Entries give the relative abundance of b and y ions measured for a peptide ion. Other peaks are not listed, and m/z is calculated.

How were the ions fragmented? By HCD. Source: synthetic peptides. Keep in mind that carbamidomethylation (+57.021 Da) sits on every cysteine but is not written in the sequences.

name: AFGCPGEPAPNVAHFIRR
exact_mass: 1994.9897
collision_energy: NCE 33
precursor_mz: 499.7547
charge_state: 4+
mz: [175.119,219.113,276.134,331.220,364.719,370.549,394.228,400.238,426.579,436.165,449.772,506.794,520.951,555.320,590.239,590.839,639.365,703.886,719.282,728.431,732.397,780.923,799.469,887.372,1109.633]
i: [0.10,0.09,0.04,0.01,0.01,0.15,0.01,0.04,0.06,0.12,0.05,0.11,0.04,1.00,0.06,0.15,0.92,0.03,0.11,0.01,0.07,0.10,0.01,0.01,0.01]
label: ["y1+","b2+","b3+","y2+","y5++","y9+++","y10+++","y6++","y11+++","b4+","y7++","y8++","y14+++","y9++","b6+","y10++","y11++","y12++","b7+","y5+","y13++","y14++","y6+","b9+","y9+"]

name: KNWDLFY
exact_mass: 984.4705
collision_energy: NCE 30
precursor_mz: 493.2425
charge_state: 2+
mz: [182.081,243.145,272.629,329.150,429.224,544.251,657.336,804.404]
i: [1.00,0.03,0.01,0.31,0.04,0.16,0.56,0.40]
label: ["y1+","b2+","b4++","y2+","b3+","b4+","b5+","b6+"]

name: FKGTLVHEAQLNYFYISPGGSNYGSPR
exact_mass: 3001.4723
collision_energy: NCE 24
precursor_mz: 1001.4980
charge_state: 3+
mz: [175.119,272.172,276.171,359.204,416.225,496.233,539.749,547.324,556.298,579.289,596.291,612.840,646.392,669.862,677.823,693.331,751.394,780.363,783.451,824.928,837.385,894.406,906.459,912.494,963.001,983.531,991.459,1006.517,1055.044,1078.491,1083.555,1111.589,1155.581,1179.051,1191.575,1224.674,1322.645,1338.716,1354.639,1364.162,1501.707,1648.848,1664.770,1811.911,1924.996]
i: [0.01,0.04,0.02,0.02,0.03,0.32,0.17,0.01,0.02,0.03,0.01,0.03,0.04,0.11,0.02,0.03,0.25,0.03,0.02,0.35,0.05,0.10,0.46,0.02,0.34,0.04,1.00,0.31,0.01,0.72,0.01,0.02,0.01,0.01,0.26,0.04,0.01,0.03,0.17,0.01,0.09,0.03,0.01,0.01,0.02]
label: ["y1+","y2+","b2+","y3+","y4+","y10++","y11++","b5+","b10++","y5+","y12++","b11++","b6+","b12++","y13++","y6+","b13++","y7+","b7+","b14++","y8+","y9+","b15++","b8+","b16++","b9+","y10+","b17++","b18++","y11+","b19++","b10+","b21++","y21++","y12+","b11+","b24++","b12+","y13+","y25++","y14+","b14+","y15+","b15+","b16+"]

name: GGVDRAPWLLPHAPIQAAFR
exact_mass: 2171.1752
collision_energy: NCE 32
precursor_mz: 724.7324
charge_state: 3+
mz: [175.119,322.187,327.172,393.224,401.732,420.212,437.251,464.262,476.754,485.247,505.780,533.296,554.307,556.284,581.822,592.320,610.849,650.352,685.870,705.404,790.938,802.457,808.957,839.416,844.475,873.494,890.486,926.005,952.500,1010.553,1065.584,1107.606,1220.690,1370.733]
i: [0.06,0.01,0.01,0.01,0.04,0.05,0.03,0.03,0.13,0.04,0.12,0.07,0.35,0.03,0.04,0.05,0.02,0.19,0.13,0.03,0.01,1.00,0.01,0.19,0.01,0.44,0.01,0.02,0.34,0.15,0.63,0.41,0.03,0.01]
label: ["y1+","y2+","b7++","y3+","y7++","b8++","y8++","y4+","b9++","b5+","y9++","b10++","y10++","b6+","b11++","y5+","y11++","b12++","b13++","y6+","b15++","y7+","y14++","b8+","y15++","y8+","b17++","b18++","b9+","y9+","b10+","y10+","y11+","b13+"]

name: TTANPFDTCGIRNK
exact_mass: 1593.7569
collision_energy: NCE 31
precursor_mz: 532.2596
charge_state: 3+
mz: [131.081,147.113,203.103,261.156,274.140,294.185,374.200,388.183,417.257,424.724,482.237,530.341,555.772,587.362,604.298,661.320,667.812,696.838,747.362,848.441,963.468,1110.536,1207.589]
i: [0.01,0.16,0.19,0.03,0.01,0.01,0.01,0.03,0.05,0.06,0.07,0.02,0.09,0.06,1.00,0.26,0.01,0.39,0.11,0.10,0.12,0.04,0.05]
label: ["y2++","y1+","b2+","y2+","b3+","y5++","y6++","b4+","y3+","y7++","y8++","y4+","y9++","y5+","y10++","y11++","b12++","y12++","y13++","y7+","y8+","y9+","y10+"]

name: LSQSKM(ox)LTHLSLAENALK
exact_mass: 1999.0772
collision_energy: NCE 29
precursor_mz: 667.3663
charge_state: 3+
mz: [147.113,201.123,260.197,521.771,548.311,574.320,578.313,621.829,645.357,713.890,728.895,758.441,778.411,835.433,836.459,845.473,870.951,905.476,944.004,958.557]
i: [0.95,0.46,0.18,0.18,0.18,0.20,0.29,0.18,0.36,0.17,0.28,0.26,0.38,0.39,0.44,1.00,0.47,0.14,0.31,0.46]
label: ["y1+","b2+","y2+","b9++","y10++","y5+","b10++","b11++","y6+","b13++","y13++","y7+","b14++","b15++","y15++","y8+","b16++","b8+","y17++","y9+"]

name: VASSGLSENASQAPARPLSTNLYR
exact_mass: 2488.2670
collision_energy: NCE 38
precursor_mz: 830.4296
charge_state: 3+
mz: [171.113,175.119,258.145,338.182,345.177,451.266,560.317,565.309,644.362,666.357,679.881,743.910,753.389,787.426,822.944,866.473,879.966,912.466,916.437,944.487,963.526,988.003,1044.545,1073.056,1116.572,1160.088,1195.607]
i: [0.70,0.62,0.30,0.09,0.14,0.07,0.03,0.05,0.29,0.03,0.21,0.13,0.07,0.37,0.30,0.03,0.56,0.02,0.02,0.36,0.40,1.00,0.17,0.28,0.18,0.25,0.09]
label: ["b2+","y1+","b3+","y2+","b4+","y3+","y9++","y4+","y11++","y5+","y12++","y13++","y6+","y14++","y15++","y7+","y16++","b19++","b10+","y17++","y8+","y18++","y19++","y20++","y21++","y22++","y23++"]

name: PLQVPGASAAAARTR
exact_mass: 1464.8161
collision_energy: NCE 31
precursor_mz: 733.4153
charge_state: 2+
mz: [175.119,211.144,339.203,438.271,514.783,564.318,628.347,684.889,803.448,931.507,1028.560,1127.628,1291.712]
i: [0.13,0.11,1.00,0.34,0.32,0.09,0.18,0.08,0.05,0.06,0.95,0.08,0.04]
label: ["y1+","b2+","b3+","b4+","y11++","y12++","y13++","y14++","y8+","y10+","y11+","y12+","b14+"]

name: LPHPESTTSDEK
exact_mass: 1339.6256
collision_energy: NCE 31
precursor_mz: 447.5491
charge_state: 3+
mz: [147.113,211.144,276.155,287.653,348.203,391.182,478.214,497.222,565.752,574.298,579.262,661.330,680.310,762.378,767.342,993.437]
i: [0.35,0.05,0.41,0.07,0.21,0.09,0.44,0.16,0.19,0.08,0.49,0.10,0.11,0.10,0.19,1.00]
label: ["y1+","b2+","y2+","b5++","b3+","y3+","y4+","y9++","y10++","b5+","y5+","b6+","y6+","b7+","y7+","y9+"]

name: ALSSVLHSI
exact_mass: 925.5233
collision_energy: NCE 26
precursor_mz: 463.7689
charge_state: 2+
mz: [110.071,132.102,185.128,219.134,272.160,284.676,328.192,356.193,359.193,371.708,398.222,428.250,458.261,469.277,568.345,571.345,655.377,708.404,742.409,795.436,855.493]
i: [0.02,0.01,0.41,0.03,0.06,0.01,0.01,0.20,0.01,0.03,0.01,0.02,0.01,0.13,0.09,0.01,0.18,0.01,1.00,0.01,0.02]
label: ["imm(H)","y1+","b2+","y2+","b3+","y5++","y6++","y3+","b4+","y7++","b8++","y8++","b5+","y4+","y5+","b6+","y6+","b7+","y7+","b8+","y8+"]

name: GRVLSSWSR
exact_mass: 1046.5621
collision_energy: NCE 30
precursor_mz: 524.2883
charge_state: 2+
mz: [175.119,214.130,262.151,313.198,426.282,448.230,495.778,513.314,535.262,600.346,622.294,735.378,786.426,834.447,873.458]
i: [0.74,0.40,0.14,0.06,0.04,0.08,0.06,0.08,0.27,0.29,0.92,0.77,0.38,1.00,0.52]
label: ["y1+","b2+","y2+","b3+","b4+","y3+","y8++","b5+","y4+","b6+","y5+","y6+","b7+","y7+","b8+"]

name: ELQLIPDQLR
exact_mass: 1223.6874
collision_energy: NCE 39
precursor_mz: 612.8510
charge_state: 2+
mz: [175.119,243.134,288.203,314.674,371.193,416.262,484.277,531.289,628.341,741.425,854.509,982.568]
i: [0.18,0.07,0.03,0.04,0.22,0.38,0.04,0.05,1.00,0.28,0.25,0.08]
label: ["y1+","b2+","y2+","y5++","b3+","y3+","b4+","y4+","y5+","y6+","y7+","y8+"]

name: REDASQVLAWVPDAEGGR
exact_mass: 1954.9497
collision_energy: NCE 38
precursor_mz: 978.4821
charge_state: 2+
mz: [175.119,232.140,286.151,289.162,401.178,418.204,472.215,489.242,559.247,604.269,687.306,701.321,786.374,800.390,899.458,970.495,986.469,1057.506,1156.575,1170.590,1255.643,1269.659,1467.723,1484.749,1555.786]
i: [0.20,0.02,0.09,0.42,0.52,0.02,0.07,1.00,0.03,0.03,0.05,0.29,0.07,0.09,0.10,0.50,0.11,0.15,0.16,0.14,0.13,0.03,0.21,0.03,0.07]
label: ["y1+","y2+","b2+","y3+","b3+","y4+","b4+","y5+","b5+","y6+","b6+","y7+","b7+","y8+","b8+","b9+","y9+","y10+","b10+","y11+","b11+","y12+","b13+","y14+","y15+"]

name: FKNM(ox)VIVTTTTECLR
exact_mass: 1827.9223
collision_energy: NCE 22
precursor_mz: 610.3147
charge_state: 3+
mz: [175.119,318.662,339.666,375.204,390.189,424.739,440.713,448.234,475.262,491.237,525.786,540.771,577.276,636.317,678.324,749.401,779.372,848.470,880.419,949.518,981.467,1080.535]
i: [0.07,0.06,0.04,0.18,0.18,0.16,0.13,0.20,0.27,0.30,0.07,0.07,0.57,0.21,1.00,0.45,0.97,0.39,0.63,0.13,0.57,0.23]
label: ["y1+","b5++","y5++","b6++","y6++","b7++","y7++","y3+","b8++","y8++","b9++","y9++","y4+","b5+","y5+","b6+","y6+","b7+","y7+","b8+","y8+","y9+"]